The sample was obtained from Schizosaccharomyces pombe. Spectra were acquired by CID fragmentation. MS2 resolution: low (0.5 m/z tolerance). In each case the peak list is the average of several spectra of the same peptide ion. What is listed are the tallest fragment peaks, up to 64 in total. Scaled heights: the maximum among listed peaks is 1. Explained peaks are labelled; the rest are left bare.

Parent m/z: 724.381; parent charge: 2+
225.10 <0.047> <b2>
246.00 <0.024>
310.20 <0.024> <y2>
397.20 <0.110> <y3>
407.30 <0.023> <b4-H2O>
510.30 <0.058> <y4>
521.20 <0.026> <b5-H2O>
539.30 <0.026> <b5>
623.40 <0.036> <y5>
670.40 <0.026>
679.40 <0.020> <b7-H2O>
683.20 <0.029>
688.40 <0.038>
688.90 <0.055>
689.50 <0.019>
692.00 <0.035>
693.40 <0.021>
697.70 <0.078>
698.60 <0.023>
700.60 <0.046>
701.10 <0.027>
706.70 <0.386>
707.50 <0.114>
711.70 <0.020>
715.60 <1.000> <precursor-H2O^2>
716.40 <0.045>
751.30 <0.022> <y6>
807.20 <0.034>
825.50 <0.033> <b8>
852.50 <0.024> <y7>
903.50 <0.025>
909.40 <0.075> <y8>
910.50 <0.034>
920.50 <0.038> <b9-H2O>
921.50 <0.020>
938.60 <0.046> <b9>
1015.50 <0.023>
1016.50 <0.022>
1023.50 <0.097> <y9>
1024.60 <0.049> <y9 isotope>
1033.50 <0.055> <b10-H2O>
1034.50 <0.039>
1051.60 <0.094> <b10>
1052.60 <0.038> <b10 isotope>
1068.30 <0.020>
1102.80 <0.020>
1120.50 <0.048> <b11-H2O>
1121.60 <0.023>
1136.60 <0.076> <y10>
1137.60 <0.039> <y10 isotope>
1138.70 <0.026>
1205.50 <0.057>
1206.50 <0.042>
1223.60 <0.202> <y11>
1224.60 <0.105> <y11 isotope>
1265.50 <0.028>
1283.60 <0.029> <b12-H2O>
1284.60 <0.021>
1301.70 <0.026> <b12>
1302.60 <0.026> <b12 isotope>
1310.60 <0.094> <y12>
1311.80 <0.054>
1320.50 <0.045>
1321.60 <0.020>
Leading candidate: HSSLNGTQIISYK (confidence 99%)
Modifications: none | Elemental formula: C63H102N18O21 | Theoretical neutral mass: 1446.7467 Da | Bonds covered: 12 of 12 | Protein's organism: Schizosaccharomyces pombe | Stretches of unproven order: none